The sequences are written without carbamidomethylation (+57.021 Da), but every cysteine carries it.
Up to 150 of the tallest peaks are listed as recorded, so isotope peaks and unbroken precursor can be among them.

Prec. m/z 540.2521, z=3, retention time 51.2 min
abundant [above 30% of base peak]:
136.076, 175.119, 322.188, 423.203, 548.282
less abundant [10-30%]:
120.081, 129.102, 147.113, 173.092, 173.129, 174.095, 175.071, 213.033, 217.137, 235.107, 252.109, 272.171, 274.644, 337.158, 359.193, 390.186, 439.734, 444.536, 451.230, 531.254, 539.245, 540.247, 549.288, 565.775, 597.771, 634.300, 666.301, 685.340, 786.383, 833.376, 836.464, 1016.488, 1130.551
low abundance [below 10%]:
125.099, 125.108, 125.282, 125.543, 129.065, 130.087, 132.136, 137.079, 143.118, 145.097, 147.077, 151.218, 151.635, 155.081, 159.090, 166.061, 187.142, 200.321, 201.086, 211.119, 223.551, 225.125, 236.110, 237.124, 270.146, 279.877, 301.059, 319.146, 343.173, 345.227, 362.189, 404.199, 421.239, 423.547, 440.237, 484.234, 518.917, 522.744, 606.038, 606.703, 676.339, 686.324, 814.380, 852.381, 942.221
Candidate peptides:
1. SSIHNFM(ox)THPEFR | 99%
Monoisotopic mass: 1617.7358 Da; Bonds covered: 10 of 12; Species: Homo sapiens; Order not fixed by the main ion series: N5-F6
Assigned peaks: {"120.081": "F immonium", "147.077": "a2", "175.071": "b2", "175.119": "y1", "270.146": "b3-18", "274.644": "y4^2+", "322.188": "y2", "343.173": "y5^2+", "444.536": "y10^3+", "451.230": "y3", "518.917": "prec-64^3+", "531.254": "y4-17", "548.282": "y4", "549.288": "y4 13C", "565.775": "y9-64^2+", "597.771": "y9^2+", "634.300": "y10-64^2+", "666.301": "y10^2+", "685.340": "y5", "686.324": "b6", "786.383": "y6", "1016.488": "y8-64"}

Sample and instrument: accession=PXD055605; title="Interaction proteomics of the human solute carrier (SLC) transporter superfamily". The material is from Homo sapiens. Conditions of this sample: strain: HEK 293 Jump In T-REx; material: cells; genotype: overexpression of strep-HA-tagged SLC15A3; treatment: doxycycline induction; dose: 1 µg/mL doxycycline; time: 24 h induction; medium: high-glucose DMEM with 10% FBS; extract: StrepTactin affinity purification. Peptides were generated by digestion with trypsin. For these measurements the instrument was Q Exactive and fragmentation was done by HCD.